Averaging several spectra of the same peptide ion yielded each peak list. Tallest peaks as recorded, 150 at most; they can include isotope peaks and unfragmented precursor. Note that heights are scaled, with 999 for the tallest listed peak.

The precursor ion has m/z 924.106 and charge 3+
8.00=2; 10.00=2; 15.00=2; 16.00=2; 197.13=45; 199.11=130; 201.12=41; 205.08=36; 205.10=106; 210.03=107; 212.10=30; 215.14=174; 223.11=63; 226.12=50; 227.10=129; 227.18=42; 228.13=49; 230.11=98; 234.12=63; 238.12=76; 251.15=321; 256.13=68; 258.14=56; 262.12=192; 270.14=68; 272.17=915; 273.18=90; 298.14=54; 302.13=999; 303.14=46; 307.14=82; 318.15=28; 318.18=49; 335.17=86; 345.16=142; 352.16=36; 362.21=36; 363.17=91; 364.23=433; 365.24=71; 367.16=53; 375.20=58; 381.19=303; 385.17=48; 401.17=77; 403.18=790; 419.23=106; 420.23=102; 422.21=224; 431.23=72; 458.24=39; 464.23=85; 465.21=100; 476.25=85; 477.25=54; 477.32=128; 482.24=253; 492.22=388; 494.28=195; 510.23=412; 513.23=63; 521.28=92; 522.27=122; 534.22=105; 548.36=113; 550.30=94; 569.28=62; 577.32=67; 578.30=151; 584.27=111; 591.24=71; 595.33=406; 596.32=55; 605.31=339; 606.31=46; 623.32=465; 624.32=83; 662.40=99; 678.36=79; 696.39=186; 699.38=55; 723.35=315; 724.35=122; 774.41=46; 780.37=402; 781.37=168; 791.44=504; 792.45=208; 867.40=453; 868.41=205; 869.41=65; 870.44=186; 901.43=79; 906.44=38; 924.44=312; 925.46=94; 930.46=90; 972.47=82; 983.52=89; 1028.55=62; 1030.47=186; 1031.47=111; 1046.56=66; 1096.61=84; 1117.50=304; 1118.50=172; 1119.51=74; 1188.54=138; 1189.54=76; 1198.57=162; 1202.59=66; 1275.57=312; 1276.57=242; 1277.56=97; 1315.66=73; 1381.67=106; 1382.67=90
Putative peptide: LHLIAN(+0.98)EPGTYDGISASYSGPGFSGMK [high]
Modifications: deamidation on N6 | Molecular formula: C123H184N30O41S | Share of listed intensity explained: 31% | Cleavages seen: 14 of 26 | Taxon: Escherichia coli | Order not shown by the fragments: L1-H2, N6-I14, P21-G22, G25-K27
What each peak is:
internal GPG: 212.10
internal PGT-H2O: 238.12
b2: 251.15
internal PGT: 256.13
internal GIS: 258.14
y3-NH3: 318.15
y3: 335.17
b3: 364.23
b3 isotope: 365.24
internal EPGT: 385.17
y4: 422.21
b4: 477.32
internal PGTYD: 534.22
b5: 548.36
y5: 569.28
internal PGTYDG: 591.24
y7: 723.35
y7 isotope: 724.35
b7-H2O: 774.41
y8: 780.37
y8 isotope: 781.37
y9: 867.40
y9 isotope: 868.41
y9 2nd isotope: 869.41
y10: 1030.47
y10 isotope: 1031.47
y11: 1117.50
y11 isotope: 1118.50
y11 2nd isotope: 1119.51
y12: 1188.54
y12 isotope: 1189.54
y13: 1275.57
y13 isotope: 1276.57
y13 2nd isotope: 1277.56

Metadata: The sample is from Escherichia coli. Peptides were fragmented with HCD.